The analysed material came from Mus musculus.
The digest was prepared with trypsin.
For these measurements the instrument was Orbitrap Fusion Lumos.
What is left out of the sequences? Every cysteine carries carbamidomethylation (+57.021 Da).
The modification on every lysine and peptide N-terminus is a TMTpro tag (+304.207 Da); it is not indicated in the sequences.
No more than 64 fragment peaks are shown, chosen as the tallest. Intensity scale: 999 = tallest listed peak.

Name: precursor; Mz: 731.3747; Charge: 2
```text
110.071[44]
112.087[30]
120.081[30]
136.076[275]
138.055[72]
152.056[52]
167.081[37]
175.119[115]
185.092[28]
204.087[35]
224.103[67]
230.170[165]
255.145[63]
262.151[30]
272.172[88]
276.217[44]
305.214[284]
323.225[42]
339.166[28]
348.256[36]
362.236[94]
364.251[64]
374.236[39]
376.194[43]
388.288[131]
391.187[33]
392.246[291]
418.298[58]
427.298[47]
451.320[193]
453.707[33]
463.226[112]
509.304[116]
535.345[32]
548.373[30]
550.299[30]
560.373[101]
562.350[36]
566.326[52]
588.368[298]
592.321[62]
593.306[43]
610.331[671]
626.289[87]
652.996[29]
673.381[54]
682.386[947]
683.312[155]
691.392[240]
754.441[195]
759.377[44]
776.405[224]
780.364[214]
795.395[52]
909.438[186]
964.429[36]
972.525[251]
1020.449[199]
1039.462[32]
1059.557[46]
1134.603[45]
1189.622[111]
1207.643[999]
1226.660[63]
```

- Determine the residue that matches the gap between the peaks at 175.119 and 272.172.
  That is a gap of 97.053, so it matches proline (P) (residue mass 97.053).

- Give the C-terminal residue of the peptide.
  Arginine, R.

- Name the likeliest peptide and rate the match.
  SPVPS[+79.9663]PPGSPR 99%

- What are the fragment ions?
  175.119 is y1 +R, 272.172 is y2 +P, 610.331 is y6, 392.246 is b1 +S, 588.368 is b3 +PV, 255.145 is y2-NH3, 592.321 is y6-H2O, 593.306 is y6-NH3, 776.405 is y8-H3PO4, 972.525 is y10-H3PO4, 754.441 is b5-H3PO4, 364.251 is a1, 560.373 is a3, 682.386 is precursor-H3PO4^2+, 167.081 is SP-H2O internal, 185.092 is SP internal, 339.166 is PPGS internal, 112.087 is imm. R-NH3, 305.214 is cleaved tag

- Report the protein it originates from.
  Heat shock 70 kDa protein 12B (Hspa12b, Q9CZJ2), residues 21 to 31.

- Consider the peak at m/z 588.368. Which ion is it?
  For m/z 588.368, the assignment is b3: the first 3 residues (SPV), charge 1+.

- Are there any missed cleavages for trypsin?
  No.

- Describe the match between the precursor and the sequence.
  theoretical_mz=731.3747; error=-0.1 ppm.